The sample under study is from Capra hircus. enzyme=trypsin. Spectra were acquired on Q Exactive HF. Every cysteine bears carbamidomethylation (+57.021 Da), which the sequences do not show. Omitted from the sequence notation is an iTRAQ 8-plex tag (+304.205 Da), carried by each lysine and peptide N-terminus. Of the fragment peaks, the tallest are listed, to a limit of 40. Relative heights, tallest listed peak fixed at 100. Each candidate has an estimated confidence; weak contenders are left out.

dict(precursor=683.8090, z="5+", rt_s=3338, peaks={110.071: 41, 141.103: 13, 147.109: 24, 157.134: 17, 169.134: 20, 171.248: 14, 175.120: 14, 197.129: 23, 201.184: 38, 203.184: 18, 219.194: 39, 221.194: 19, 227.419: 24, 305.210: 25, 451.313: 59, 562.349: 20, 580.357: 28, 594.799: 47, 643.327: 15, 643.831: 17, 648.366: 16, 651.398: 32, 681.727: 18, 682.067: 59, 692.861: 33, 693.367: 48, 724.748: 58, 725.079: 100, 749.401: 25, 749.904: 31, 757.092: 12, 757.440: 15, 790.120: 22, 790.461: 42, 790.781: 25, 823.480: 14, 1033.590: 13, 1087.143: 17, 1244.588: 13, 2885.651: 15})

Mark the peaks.
451.313  y1 +K
580.357  y2 +E
651.398  y3 +A
594.799  b7++
643.327  b8++ +P
692.861  b9++ +V
749.401  b10++ +L
681.727  b12+++ +LK
724.748  b13+++ +E
757.092  b14+++ +P
790.120  b15+++ +V
562.349  y2-H2O
305.210  tag ion
643.831  b8++ isotope
693.367  b9++ isotope
725.079  b13+++ isotope
749.904  b10++ isotope
790.461  b15+++ isotope

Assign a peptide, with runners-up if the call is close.
AWRDPEEPVLLKEPVVLALAEK
Conf.: secure
Alternative assignments: -

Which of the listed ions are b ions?
b7, b8, b9, b10, b12, b13, b14 and b15.

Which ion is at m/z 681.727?
m/z 681.727 is labelled b12+++, which refers to the first 12 residues (AWRDPEEPVLLK), charge 3+.